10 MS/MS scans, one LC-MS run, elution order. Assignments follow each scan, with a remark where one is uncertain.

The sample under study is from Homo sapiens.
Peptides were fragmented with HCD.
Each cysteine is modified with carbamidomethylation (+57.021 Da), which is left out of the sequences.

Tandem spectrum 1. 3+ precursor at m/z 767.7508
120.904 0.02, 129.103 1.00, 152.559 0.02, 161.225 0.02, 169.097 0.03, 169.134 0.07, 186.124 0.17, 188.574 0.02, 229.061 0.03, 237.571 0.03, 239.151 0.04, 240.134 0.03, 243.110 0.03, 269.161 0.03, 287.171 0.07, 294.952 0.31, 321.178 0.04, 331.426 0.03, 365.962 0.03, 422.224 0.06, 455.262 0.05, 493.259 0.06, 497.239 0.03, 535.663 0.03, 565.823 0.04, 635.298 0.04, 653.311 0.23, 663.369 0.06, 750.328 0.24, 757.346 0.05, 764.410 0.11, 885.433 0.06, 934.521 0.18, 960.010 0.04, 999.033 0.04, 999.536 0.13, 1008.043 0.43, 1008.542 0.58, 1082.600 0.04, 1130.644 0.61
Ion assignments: 321.18 y3, 422.22 y4, 493.26 y5, 663.37 y7, 764.41 y8, 934.52 y10, 1130.64 y12, 565.82 y12^2+, 1008.04 y21^2+, 287.17 b3, 455.26 b5, 129.10 y1-H2O, 999.03 y21-H2O^2+, 999.54 y21-NH3^2+, 269.16 b3-H2O, 1008.54 y21^2+ isotope
Ranking:
* TGKPATSSANQKPVGLTGLATSSK [90%]
Calculated monoisotopic mass: 2300.2336 Da
Intensity explained: 68%
Precursor neutral mass: 2300.231 Da

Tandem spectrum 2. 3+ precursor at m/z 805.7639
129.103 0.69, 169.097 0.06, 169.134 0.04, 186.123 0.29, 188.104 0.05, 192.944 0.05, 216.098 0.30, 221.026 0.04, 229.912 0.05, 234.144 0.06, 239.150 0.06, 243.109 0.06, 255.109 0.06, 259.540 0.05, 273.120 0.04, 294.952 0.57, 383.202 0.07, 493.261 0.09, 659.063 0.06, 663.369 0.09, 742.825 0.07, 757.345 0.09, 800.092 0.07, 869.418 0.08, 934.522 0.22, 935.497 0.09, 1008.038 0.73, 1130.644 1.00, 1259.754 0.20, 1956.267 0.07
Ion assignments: 234.14 y2, 493.26 y5, 663.37 y7, 934.52 y10, 1130.64 y12, 1008.04 y21^2+, 216.10 b2, 273.12 b3, 129.10 y1-H2O, 255.11 b3-H2O, 383.20 b4-H2O, 188.10 a2, 800.09 parent-NH3^3+, 169.10 internal PA, 186.12 internal GK, 243.11 internal NQ
Ranking:
* NTGKPATSSANQKPVGLTGLATSSK [90%]
Calculated monoisotopic mass: 2414.2765 Da
Intensity explained: 72%
Precursor neutral mass: 2414.270 Da

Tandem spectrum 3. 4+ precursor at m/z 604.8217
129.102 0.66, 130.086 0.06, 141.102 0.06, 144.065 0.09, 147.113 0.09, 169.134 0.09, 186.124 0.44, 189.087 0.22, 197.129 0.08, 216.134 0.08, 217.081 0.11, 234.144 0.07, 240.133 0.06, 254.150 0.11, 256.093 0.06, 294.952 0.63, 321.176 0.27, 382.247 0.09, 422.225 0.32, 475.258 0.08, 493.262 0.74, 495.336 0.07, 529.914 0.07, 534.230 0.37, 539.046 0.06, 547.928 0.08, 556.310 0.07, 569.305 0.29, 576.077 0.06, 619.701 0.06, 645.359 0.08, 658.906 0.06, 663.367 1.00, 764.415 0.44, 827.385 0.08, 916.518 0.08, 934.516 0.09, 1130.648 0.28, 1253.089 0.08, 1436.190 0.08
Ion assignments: 147.11 y1, 234.14 y2, 321.18 y3, 422.23 y4, 493.26 y5, 663.37 y7, 764.42 y8, 934.52 y10, 1130.65 y12, 217.08 b2, 129.10 y1-H2O, 130.09 y1-NH3, 216.13 y2-H2O, 645.36 y7-H2O, 916.52 y10-H2O, 256.09 b3-H2O, 827.39 b9-H2O, 189.09 a2, 169.13 internal PV-CO, 186.12 internal GK, 197.13 internal PV, 254.15 internal PVG, 382.25 internal KPVG
Ranking:
* N[Deamidated]TGKPATSSANQKPVGLTGLATSSK [40%]
* NTGKPATSSAN[Deamidated]QKPVGLTGLATSSK [30%]
* NTGKPATSSANQ[Deamidated]KPVGLTGLATSSK [15%]
Positional isomers that this scan does not fully resolve.
Precursor neutral mass: 2415.258 Da

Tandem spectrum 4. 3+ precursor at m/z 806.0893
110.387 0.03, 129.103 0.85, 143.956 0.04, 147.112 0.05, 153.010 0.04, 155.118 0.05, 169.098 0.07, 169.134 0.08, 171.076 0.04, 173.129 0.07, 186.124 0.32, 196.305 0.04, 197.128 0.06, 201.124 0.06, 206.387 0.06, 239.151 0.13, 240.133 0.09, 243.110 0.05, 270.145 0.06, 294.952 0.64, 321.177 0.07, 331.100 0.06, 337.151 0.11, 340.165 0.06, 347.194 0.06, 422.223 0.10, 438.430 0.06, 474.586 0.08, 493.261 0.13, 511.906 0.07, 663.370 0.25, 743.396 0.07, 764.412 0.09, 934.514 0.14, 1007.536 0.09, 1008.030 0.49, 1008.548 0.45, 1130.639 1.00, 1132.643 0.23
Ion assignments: 147.11 y1, 321.18 y3, 422.22 y4, 493.26 y5, 663.37 y7, 764.41 y8, 934.51 y10, 1130.64 y12, 1008.03 y21^2+, 129.10 y1-H2O, 270.15 internal PAT
Ranking:
* N[Deamidated]TGKPATSSANQKPVGLTGLATSSK [80%]
* NTGKPATSSANQKPVGLTGLATSSK at M+1 [5%]
The extra dalton could be deamidation or an isotope peak.
Precursor neutral mass: 2415.246 Da

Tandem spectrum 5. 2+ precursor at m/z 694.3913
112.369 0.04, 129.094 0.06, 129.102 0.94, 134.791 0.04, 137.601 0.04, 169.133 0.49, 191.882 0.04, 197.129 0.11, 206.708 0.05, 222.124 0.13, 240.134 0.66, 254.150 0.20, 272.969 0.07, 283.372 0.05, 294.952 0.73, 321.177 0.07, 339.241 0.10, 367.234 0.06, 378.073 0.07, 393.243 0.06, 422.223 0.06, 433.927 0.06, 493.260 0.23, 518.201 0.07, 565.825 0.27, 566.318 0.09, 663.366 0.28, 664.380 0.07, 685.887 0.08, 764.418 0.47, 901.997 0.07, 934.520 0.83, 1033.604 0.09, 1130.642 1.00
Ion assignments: 321.18 y3, 422.22 y4, 493.26 y5, 663.37 y7, 764.42 y8, 934.52 y10, 1130.64 y12, 565.83 y12^2+, 129.10 y1-H2O, 240.13 b2-H2O, 685.89 parent-NH3^2+, 169.13 internal PV-CO, 197.13 internal PV, 254.15 internal PVG, 367.23 internal PVGL
Ranking:
* Q[Deamidated]KPVGLTGLATSSK [99%]
Calculated monoisotopic mass: 1386.7718 Da
Intensity explained: 75%
Precursor neutral mass: 1386.768 Da

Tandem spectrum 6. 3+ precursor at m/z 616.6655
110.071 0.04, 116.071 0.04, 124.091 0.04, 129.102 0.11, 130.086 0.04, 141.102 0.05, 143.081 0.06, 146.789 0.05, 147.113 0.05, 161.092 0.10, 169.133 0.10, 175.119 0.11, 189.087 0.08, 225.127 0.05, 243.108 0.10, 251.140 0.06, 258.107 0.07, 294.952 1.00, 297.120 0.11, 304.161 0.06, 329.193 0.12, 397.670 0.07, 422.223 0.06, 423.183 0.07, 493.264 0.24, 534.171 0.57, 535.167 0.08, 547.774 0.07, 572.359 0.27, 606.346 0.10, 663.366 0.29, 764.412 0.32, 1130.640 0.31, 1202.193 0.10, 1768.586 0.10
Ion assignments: 147.11 y1, 161.09 y3^2+, 422.22 y4, 493.26 y5, 606.35 y6, 663.37 y7, 764.41 y8, 1130.64 y12, 189.09 b2, 129.10 y1-H2O, 130.09 y1-NH3, 258.11 b3-H2O
Ranking:
* TSSANQKPVGLTGLATSSK at M+1 [85%]
Calculated monoisotopic mass: 1845.9796 Da
Intensity explained: 35%
Precursor neutral mass: 1846.975 Da (M+1 peak)

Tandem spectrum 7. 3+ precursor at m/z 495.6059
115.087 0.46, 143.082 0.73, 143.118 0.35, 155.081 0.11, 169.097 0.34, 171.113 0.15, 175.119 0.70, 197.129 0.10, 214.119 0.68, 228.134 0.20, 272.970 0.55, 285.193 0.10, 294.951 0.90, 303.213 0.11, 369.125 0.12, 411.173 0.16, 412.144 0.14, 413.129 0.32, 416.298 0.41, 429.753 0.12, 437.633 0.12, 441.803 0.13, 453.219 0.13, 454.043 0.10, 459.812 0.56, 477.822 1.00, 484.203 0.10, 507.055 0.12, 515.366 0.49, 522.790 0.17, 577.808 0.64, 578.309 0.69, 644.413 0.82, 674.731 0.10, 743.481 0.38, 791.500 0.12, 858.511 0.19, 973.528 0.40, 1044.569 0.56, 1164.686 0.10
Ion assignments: 416.30 y4, 515.37 y5, 644.41 y6, 743.48 y7, 858.51 y8, 429.75 y8^2+, 973.53 y9, 1044.57 y10, 522.79 y10^2+, 143.08 b2, 214.12 b3, 285.19 y3-H2O, 577.81 y11-H2O^2+, 578.31 y11-NH3^2+, 115.09 a2
Ranking:
* AAAVQADDVEVLKVG [90%]
Calculated monoisotopic mass: 1483.7882 Da
Intensity explained: 50%
Precursor neutral mass: 1483.796 Da

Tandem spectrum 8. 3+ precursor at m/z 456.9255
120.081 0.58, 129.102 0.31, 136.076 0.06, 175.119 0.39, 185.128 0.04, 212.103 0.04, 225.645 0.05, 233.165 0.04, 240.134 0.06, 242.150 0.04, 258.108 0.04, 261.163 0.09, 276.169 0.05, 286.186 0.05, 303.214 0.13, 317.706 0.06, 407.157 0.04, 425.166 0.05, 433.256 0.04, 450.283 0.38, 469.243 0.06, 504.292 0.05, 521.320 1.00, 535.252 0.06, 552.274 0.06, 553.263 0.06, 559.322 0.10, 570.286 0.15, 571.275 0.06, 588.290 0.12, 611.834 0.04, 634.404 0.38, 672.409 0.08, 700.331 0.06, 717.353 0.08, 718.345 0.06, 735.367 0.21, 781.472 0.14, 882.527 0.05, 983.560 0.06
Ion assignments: 175.12 y1, 303.21 y2, 450.28 y3, 225.65 y3^2+, 521.32 y4, 261.16 y4^2+, 634.40 y5, 317.71 y5^2+, 781.47 y6, 882.53 y7, 983.56 y8, 735.37 b6, 286.19 y2-NH3, 433.26 y3-NH3, 504.29 y4-NH3, 611.83 y10-H2O^2+, 240.13 b2-NH3, 120.08 b2-H2O^2+, 469.24 b4-H2O, 570.29 b5-H2O, 571.28 b5-NH3, 717.35 b6-H2O, 718.35 b6-NH3, 185.13 internal LA, 258.11 internal QE, 276.17 internal FK
Ranking:
* KQETTFLAFKR [99%]
Calculated monoisotopic mass: 1367.7561 Da
Intensity explained: 80%
Precursor neutral mass: 1367.755 Da

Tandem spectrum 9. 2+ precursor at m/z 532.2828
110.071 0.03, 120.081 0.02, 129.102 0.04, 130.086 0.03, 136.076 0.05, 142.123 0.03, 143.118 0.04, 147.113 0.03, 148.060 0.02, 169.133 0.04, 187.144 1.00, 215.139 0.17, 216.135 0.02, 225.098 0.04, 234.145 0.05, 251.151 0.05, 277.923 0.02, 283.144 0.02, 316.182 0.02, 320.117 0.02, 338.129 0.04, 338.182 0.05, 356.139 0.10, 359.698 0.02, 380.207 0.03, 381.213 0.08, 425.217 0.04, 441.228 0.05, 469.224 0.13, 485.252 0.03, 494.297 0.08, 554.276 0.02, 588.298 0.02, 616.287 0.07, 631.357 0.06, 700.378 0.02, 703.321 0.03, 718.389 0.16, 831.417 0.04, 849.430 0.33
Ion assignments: 147.11 y1, 234.15 y2, 381.21 y3, 494.30 y4, 631.36 y5, 316.18 y5^2+, 718.39 y6, 359.70 y6^2+, 849.43 y7, 425.22 y7^2+, 215.14 b2, 129.10 y1-H2O, 130.09 y1-NH3, 216.14 y2-H2O, 700.38 y6-H2O, 831.42 y7-H2O, 187.14 a2, 225.10 internal SH, 251.15 internal HL, 338.13 internal MSH-H2O, 338.18 internal SHL, 356.14 internal MSH, 469.22 internal IMSH, 485.25 internal SHLF, 110.07 imm H, 120.08 imm F
Ranking:
* TIMSHLFSK [99%]
Calculated monoisotopic mass: 1062.5532 Da
Intensity explained: 85%
Precursor neutral mass: 1062.551 Da

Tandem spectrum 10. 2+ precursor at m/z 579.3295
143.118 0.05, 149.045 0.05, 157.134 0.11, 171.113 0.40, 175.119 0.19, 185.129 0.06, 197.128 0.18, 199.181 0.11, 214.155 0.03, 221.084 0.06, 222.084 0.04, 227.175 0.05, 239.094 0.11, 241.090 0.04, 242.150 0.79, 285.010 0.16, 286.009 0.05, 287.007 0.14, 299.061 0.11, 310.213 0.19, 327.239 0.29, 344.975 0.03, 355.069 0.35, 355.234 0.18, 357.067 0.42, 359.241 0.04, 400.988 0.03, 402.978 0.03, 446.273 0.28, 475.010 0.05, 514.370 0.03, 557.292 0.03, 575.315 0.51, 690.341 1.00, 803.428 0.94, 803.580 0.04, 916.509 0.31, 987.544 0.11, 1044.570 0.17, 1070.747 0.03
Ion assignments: 175.12 y1, 359.24 y3, 446.27 y4, 575.32 y5, 690.34 y6, 803.43 y7, 916.51 y8, 987.54 y9, 171.11 b1, 242.15 b2, 355.23 b3, 143.12 a1, 214.16 a2, 327.24 a3, 157.13 internal AL-CO, 185.13 internal AL, 199.18 internal LL-CO, 227.18 internal LL
Ranking:
* [Acetyl]-KALLDESLAR [98%]
Calculated monoisotopic mass: 1156.6452 Da
Intensity explained: 70%
Precursor neutral mass: 1156.644 Da